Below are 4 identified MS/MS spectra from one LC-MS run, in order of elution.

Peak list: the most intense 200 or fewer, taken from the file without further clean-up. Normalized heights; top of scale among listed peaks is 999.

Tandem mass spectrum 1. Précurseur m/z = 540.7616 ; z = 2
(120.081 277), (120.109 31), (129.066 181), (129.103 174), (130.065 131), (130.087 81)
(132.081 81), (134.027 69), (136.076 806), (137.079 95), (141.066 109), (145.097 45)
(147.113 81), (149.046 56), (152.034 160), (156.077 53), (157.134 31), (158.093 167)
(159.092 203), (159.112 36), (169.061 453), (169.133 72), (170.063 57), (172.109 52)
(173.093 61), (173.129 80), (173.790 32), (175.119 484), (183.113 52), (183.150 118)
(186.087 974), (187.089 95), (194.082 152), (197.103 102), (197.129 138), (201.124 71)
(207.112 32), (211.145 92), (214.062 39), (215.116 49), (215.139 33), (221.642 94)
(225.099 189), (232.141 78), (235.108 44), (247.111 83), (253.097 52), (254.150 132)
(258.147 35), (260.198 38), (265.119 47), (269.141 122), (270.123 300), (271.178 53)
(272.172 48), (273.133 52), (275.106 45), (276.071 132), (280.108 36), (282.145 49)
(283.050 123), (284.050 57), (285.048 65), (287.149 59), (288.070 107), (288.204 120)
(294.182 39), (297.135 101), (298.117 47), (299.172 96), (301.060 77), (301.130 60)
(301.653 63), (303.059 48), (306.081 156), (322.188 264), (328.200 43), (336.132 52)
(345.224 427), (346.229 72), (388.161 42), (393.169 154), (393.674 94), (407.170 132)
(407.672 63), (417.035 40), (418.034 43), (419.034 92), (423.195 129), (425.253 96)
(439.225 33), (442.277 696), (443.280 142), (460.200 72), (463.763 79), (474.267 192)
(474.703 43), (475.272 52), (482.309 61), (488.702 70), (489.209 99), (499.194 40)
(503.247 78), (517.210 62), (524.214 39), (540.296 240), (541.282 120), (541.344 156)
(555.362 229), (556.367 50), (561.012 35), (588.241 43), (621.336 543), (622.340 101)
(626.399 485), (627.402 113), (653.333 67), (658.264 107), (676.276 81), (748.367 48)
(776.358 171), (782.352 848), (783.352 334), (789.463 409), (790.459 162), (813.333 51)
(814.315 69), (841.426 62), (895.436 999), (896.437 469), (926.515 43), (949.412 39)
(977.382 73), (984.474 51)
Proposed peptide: GQLC[+58.0055]FEGLR, probability 90%
What each peak is: [(895.436, "y7"), (186.087, "b2"), (782.352, "y6"), (621.336, "y5"), (175.119, "y1"), (896.437, "y7 13C"), (169.061, "b2-NH3"), (345.224, "y3"), (783.352, "y6 13C"), (120.081, "F immonium"), (474.267, "y4"), (158.093, "a2"), (288.204, "y2"), (622.340, "y5 13C"), (299.172, "b3"), (187.089, "b2 13C"), (503.247, "y8-H2O 2+"), (346.229, "y3 13C"), (170.063, "b2-NH3 13C"), (271.178, "a3"), (475.272, "y4 13C"), (282.145, "b3-NH3"), (328.200, "y3-NH3")]

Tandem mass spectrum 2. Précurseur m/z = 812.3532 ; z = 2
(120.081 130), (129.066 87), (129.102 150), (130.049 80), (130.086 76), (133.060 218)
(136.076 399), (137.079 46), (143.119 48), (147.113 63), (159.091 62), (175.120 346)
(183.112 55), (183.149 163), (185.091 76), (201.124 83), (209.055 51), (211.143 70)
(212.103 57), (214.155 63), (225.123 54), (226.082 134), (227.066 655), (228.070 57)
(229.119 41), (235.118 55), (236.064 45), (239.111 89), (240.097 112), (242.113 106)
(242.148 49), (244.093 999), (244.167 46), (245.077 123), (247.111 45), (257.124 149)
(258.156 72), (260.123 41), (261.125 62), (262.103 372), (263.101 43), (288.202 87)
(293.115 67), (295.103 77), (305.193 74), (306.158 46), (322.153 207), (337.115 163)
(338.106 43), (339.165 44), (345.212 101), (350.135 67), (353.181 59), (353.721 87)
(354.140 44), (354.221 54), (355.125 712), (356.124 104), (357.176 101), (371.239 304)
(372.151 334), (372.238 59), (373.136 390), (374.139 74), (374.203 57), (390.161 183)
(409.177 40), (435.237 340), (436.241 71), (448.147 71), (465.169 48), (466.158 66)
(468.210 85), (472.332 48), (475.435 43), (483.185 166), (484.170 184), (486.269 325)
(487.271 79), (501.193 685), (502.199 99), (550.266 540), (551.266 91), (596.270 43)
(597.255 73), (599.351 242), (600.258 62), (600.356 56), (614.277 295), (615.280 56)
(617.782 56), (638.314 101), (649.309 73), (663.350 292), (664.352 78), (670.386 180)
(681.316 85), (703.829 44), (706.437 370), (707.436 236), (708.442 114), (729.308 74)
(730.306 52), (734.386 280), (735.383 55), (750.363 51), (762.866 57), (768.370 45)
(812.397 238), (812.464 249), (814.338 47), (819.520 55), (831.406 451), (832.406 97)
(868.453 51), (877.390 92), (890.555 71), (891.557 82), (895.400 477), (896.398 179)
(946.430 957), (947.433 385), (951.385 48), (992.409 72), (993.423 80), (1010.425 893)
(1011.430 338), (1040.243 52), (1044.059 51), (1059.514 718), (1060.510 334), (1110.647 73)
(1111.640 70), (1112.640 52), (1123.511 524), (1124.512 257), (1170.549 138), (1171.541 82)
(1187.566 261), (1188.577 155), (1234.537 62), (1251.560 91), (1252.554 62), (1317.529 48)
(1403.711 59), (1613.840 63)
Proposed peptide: [+42.0106]-SDQQLDC[+58.0055]ALDLM[+15.9949]R, probability 90%
What each peak is: [(244.093, "int DQ"), (946.430, "y8-CH4SO"), (1010.425, "y8"), (1059.514, "y9-CH4SO"), (355.125, "b3-H2O"), (501.193, "b4"), (227.066, "b2-H2O"), (550.266, "y4"), (1123.511, "y9"), (895.400, "y7"), (831.406, "y7-CH4SO"), (373.136, "b3"), (947.433, "y8-CH4SO 13C"), (175.120, "y1"), (435.237, "y3"), (1011.430, "y8 13C"), (372.151, "int DQQ"), (1060.510, "y9-CH4SO 13C"), (486.269, "y4-CH4SO"), (371.239, "y3-CH4SO"), (614.277, "b5"), (663.350, "y5"), (734.386, "y6"), (1187.566, "y10-CH4SO"), (1124.512, "y9 13C"), (599.351, "y5-CH4SO"), (322.153, "y2"), (484.170, "b4-NH3"), (670.386, "y6-CH4SO"), (896.398, "y7 13C"), (483.185, "b4-H2O"), (1188.577, "y10-CH4SO 13C"), (257.124, "int QQ"), (245.077, "b2"), (357.176, "int QLD"), (502.199, "b4 13C"), (832.406, "y7-CH4SO 13C"), (877.390, "y7-H2O"), (1251.560, "y10"), (551.266, "y4 13C"), (681.316, "y11-H2O 2+"), (201.124, "int LD-CO"), (130.049, "b1"), (487.271, "y4-CH4SO 13C"), (664.352, "y5 13C"), (374.139, "b3 13C"), (729.308, "b6"), (597.255, "b5-NH3"), (258.156, "y2-CH4SO"), (992.409, "y8-H2O"), (436.241, "y3 13C"), (214.155, "int QL-CO"), (1234.537, "y10-NH3"), (1252.554, "y10 13C"), (261.125, "int LM[+15.9949]"), (228.070, "b2-H2O 13C"), (617.782, "y10-NH3 2+"), (615.280, "b5 13C"), (600.356, "y5-CH4SO 13C"), (730.306, "b6 13C"), (242.148, "int QL"), (596.270, "b5-H2O"), (229.119, "int LD")]

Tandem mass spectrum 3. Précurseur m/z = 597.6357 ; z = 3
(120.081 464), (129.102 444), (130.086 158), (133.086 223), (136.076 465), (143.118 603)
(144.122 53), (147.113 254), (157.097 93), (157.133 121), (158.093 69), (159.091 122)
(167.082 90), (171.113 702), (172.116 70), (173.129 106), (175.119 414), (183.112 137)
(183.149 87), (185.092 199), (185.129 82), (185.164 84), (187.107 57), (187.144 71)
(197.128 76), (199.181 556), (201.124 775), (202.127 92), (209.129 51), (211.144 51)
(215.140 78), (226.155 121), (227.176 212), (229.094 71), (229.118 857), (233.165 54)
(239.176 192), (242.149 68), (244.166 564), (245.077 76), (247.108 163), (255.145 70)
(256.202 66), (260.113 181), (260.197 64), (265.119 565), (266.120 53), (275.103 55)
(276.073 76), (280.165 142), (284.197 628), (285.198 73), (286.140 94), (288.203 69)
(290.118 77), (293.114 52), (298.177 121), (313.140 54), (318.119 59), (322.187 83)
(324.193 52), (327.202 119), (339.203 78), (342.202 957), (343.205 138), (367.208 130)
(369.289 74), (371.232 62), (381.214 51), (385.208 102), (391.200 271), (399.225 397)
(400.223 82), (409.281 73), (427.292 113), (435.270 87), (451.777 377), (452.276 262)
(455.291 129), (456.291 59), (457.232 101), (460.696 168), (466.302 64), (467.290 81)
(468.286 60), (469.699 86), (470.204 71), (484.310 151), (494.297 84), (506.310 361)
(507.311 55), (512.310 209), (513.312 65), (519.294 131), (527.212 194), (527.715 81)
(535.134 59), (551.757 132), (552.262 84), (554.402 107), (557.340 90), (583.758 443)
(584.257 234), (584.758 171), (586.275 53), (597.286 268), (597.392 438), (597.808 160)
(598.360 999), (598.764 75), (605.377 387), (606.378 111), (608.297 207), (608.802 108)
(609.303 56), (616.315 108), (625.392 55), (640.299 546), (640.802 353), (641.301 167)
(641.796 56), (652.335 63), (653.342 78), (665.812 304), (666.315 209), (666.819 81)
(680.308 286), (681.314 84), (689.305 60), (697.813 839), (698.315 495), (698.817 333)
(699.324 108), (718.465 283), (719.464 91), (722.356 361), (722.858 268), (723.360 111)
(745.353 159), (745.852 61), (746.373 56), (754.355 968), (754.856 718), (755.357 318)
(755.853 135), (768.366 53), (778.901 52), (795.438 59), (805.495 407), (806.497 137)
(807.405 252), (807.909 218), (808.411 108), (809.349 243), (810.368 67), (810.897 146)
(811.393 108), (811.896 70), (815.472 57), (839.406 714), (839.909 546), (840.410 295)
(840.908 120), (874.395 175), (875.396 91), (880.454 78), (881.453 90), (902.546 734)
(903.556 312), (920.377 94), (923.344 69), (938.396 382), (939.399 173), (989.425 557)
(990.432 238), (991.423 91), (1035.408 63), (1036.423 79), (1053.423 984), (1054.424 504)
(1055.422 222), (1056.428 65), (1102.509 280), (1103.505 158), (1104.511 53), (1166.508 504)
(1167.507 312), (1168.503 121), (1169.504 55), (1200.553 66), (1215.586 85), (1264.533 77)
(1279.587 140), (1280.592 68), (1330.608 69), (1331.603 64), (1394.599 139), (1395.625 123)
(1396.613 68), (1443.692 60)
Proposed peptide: LGILDLLDEEC[+58.0055]KM[+15.9949]PK, probability 90%
What each peak is: [(1053.423, "y8"), (754.355, "y12 2+"), (342.202, "int ILD"), (697.813, "y11 2+"), (754.856, "y12 2+ 13C"), (839.406, "y14 2+"), (171.113, "b2"), (284.197, "b3"), (143.118, "a2"), (244.166, "y2"), (989.425, "y8-CH4SO"), (640.299, "y10 2+"), (839.909, "y14 2+ 13C"), (1166.508, "y9"), (1054.424, "y8 13C"), (698.315, "y11 2+ 13C"), (129.102, "y1-H2O"), (583.758, "y9 2+"), (399.225, "int GILD"), (938.396, "y7"), (722.356, "y12-CH4SO 2+"), (640.802, "y10 2+ 13C"), (698.817, "y11 2+ 13C2"), (755.357, "y12 2+ 13C2"), (1167.507, "y9 13C"), (665.812, "y11-CH4SO 2+"), (840.410, "y14 2+ 13C2"), (680.308, "y5"), (1102.509, "y9-CH4SO"), (391.200, "y3"), (722.858, "y12-CH4SO 2+ 13C"), (147.113, "y1"), (807.405, "y14-CH4SO 2+"), (809.349, "y6"), (990.432, "y8-CH4SO 13C"), (584.257, "y9 2+ 13C"), (1055.422, "y8 13C2"), (807.909, "y14-CH4SO 2+ 13C"), (512.310, "b5"), (666.315, "y11-CH4SO 2+ 13C"), (608.297, "y10-CH4SO 2+"), (527.212, "y8 2+"), (874.395, "y7-CH4SO"), (939.399, "y7 13C"), (584.758, "y9 2+ 13C2"), (460.696, "y7-H2O 2+"), (641.301, "y10 2+ 13C2"), (745.353, "y12-H2O 2+"), (130.086, "y1-NH3"), (1103.505, "y9-CH4SO 13C"), (484.310, "a5"), (810.897, "y13 2+"), (1279.587, "y10"), (343.205, "int ILD 13C"), (755.853, "y12 2+ 13C3"), (551.757, "y9-CH4SO 2+"), (519.294, "y4"), (1168.503, "y9 13C2"), (226.155, "y2-H2O"), (840.908, "y14 2+ 13C3"), (327.202, "y3-CH4SO"), (723.360, "y12-CH4SO 2+ 13C2"), (699.324, "y11 2+ 13C3"), (608.802, "y10-CH4SO 2+ 13C"), (616.315, "y5-CH4SO"), (808.411, "y14-CH4SO 2+ 13C2"), (811.393, "y13 2+ 13C"), (457.232, "int DLLD"), (920.377, "y7-H2O"), (875.396, "y7-CH4SO 13C"), (469.699, "y7 2+"), (1215.586, "y10-CH4SO"), (552.262, "y9-CH4SO 2+ 13C"), (681.314, "y5 13C"), (494.297, "b5-H2O"), (527.715, "y8 2+ 13C"), (666.819, "y11-CH4SO 2+ 13C2"), (285.198, "b3 13C"), (470.204, "y7 2+ 13C"), (172.116, "b2 13C"), (811.896, "y13 2+ 13C2"), (1280.592, "y10 13C"), (256.202, "a3"), (1056.428, "y8 13C3"), (513.312, "b5 13C"), (1035.408, "y8-H2O"), (745.852, "y12-H2O 2+ 13C"), (689.305, "y11-NH3 2+"), (535.134, "int DEEC[+58.0055]"), (609.303, "y10-CH4SO 2+ 13C2"), (1169.504, "y9 13C3"), (625.392, "b6"), (1104.511, "y9-CH4SO 13C2"), (144.122, "a2 13C"), (778.901, "y13-CH4SO 2+")]

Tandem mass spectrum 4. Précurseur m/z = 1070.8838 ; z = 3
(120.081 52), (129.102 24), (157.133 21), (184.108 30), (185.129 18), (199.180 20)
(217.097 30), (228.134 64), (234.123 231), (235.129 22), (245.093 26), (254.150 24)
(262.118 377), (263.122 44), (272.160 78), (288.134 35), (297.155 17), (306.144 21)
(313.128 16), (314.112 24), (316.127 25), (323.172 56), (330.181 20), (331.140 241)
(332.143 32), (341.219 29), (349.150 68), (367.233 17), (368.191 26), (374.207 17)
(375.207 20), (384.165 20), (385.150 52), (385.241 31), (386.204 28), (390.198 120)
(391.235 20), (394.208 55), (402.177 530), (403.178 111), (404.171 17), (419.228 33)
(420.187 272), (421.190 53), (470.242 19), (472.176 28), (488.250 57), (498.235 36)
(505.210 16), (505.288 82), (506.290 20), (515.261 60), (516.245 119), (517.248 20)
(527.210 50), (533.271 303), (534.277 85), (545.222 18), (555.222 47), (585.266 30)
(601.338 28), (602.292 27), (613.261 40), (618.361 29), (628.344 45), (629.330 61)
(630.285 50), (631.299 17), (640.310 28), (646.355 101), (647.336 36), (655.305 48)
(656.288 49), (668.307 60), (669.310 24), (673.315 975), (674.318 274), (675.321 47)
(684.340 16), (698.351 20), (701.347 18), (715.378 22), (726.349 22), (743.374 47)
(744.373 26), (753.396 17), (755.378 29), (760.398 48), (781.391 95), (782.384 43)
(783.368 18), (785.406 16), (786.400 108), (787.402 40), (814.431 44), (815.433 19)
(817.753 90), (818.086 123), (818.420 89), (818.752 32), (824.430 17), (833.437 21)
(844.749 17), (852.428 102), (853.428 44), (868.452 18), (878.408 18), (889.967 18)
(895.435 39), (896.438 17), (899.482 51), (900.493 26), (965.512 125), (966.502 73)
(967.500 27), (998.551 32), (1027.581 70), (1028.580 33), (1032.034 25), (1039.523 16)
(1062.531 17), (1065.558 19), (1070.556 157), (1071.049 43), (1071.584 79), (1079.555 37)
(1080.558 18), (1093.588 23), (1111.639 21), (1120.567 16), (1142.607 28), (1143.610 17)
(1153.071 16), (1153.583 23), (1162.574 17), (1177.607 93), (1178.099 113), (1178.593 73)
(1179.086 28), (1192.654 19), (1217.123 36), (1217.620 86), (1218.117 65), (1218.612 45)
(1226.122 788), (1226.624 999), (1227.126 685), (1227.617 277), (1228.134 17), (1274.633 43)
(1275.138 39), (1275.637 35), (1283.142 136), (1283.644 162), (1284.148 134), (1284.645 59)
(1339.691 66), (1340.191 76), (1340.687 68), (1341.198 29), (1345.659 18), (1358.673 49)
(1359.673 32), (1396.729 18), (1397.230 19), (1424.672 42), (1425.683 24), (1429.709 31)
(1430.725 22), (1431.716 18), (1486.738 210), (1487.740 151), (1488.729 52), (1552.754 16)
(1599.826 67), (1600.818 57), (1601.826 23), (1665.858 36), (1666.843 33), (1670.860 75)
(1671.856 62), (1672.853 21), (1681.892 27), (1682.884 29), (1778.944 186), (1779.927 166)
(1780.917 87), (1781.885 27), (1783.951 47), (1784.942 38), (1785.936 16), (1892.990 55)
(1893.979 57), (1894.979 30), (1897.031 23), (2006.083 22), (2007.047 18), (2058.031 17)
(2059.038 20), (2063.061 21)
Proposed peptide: NFSAIINPPQAC[+58.0055]ILAIGASEDKLIPADNEK, probability 90%
What each peak is: [(1226.624, "y23 2+ 13C"), (673.315, "y6"), (1226.122, "y23 2+"), (1227.126, "y23 2+ 13C2"), (402.177, "b4-H2O"), (262.118, "b2"), (533.271, "b5"), (1227.617, "y23 2+ 13C3"), (674.318, "y6 13C"), (420.187, "b4"), (331.140, "b3-H2O"), (234.123, "a2"), (1486.738, "y14"), (1283.644, "y24 2+ 13C"), (1487.740, "y14 13C"), (1283.142, "y24 2+"), (1284.148, "y24 2+ 13C2"), (390.198, "y3"), (516.245, "b5-NH3"), (1178.099, "y22 2+ 13C"), (403.178, "b4-H2O 13C"), (786.400, "y7"), (646.355, "b6"), (1177.607, "y22 2+"), (1217.620, "y23-NH3 2+"), (534.277, "b5 13C"), (505.288, "y9-H2O 2+"), (272.160, "int SAI"), (1340.191, "y25 2+ 13C"), (1670.860, "y16"), (1178.593, "y22 2+ 13C2"), (1027.581, "y9"), (349.150, "b3"), (1340.687, "y25 2+ 13C2"), (1599.826, "y15"), (1339.691, "y25 2+"), (1218.117, "y23-NH3 2+ 13C"), (228.134, "int IN"), (1671.856, "y16 13C"), (629.330, "b6-NH3"), (668.307, "int PPQAC[+58.0055]I"), (515.261, "b5-H2O"), (1284.645, "y24 2+ 13C3"), (1600.818, "y15 13C"), (323.172, "int PPQ"), (394.208, "int PPQA"), (421.190, "b4 13C"), (120.081, "F immonium"), (899.482, "y8"), (527.210, "int PADNE"), (1358.673, "y12"), (656.288, "y6-NH3"), (760.398, "b7"), (655.305, "y6-H2O"), (675.321, "y6 13C2"), (555.222, "int PPQAC[+58.0055]"), (743.374, "b7-NH3"), (1783.951, "y17"), (1218.612, "y23-NH3 2+ 13C2"), (628.344, "b6-H2O"), (263.122, "b2 13C"), (1274.633, "y24-NH3 2+"), (787.402, "y7 13C"), (1275.138, "y24-NH3 2+ 13C"), (1784.942, "y17 13C"), (1217.123, "y23-H2O 2+"), (1275.637, "y24-NH3 2+ 13C2"), (288.134, "int FSA-H2O"), (419.228, "int FSAI"), (1028.580, "y9 13C"), (332.143, "b3-H2O 13C"), (1359.673, "y12 13C"), (385.241, "int SAII"), (1429.709, "y13"), (618.361, "a6"), (341.219, "int IIN"), (1341.198, "y25 2+ 13C3"), (1142.607, "y10"), (1179.086, "y22 2+ 13C3"), (744.373, "b7-NH3 13C"), (245.093, "b2-NH3"), (900.493, "y8 13C"), (129.102, "y1-H2O"), (669.310, "int PPQAC[+58.0055]I 13C"), (254.150, "int SAI-H2O"), (1601.826, "y15 13C2"), (1897.031, "y18"), (235.129, "a2 13C"), (1430.725, "y13 13C"), (1672.853, "y16 13C2"), (306.144, "int FSA"), (157.133, "int AI-CO"), (517.248, "b5-NH3 13C"), (2059.038, "y19 13C"), (185.129, "int AI"), (1431.716, "y13 13C2"), (2058.031, "y19"), (1143.610, "y10 13C"), (297.155, "int PQA"), (1785.936, "y17 13C2"), (684.340, "int PQAC[+58.0055]IL"), (1120.567, "y21-NH3 2+")]

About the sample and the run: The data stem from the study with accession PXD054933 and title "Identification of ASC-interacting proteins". The sample is from Mus musculus. Immunoprecipitation-mass spectrometry with an anti-ASC antibody was used to find proteins that interact with ASC during NLRP3 inflammasome stimulation. Wild-type and Asc knockout mouse bone marrow-derived macrophages were stimulated with LPS and ATP. The knockout IP serves as the background control. Digestion of the proteins employed trypsin. These are HCD spectra acquired on Q Exactive HF.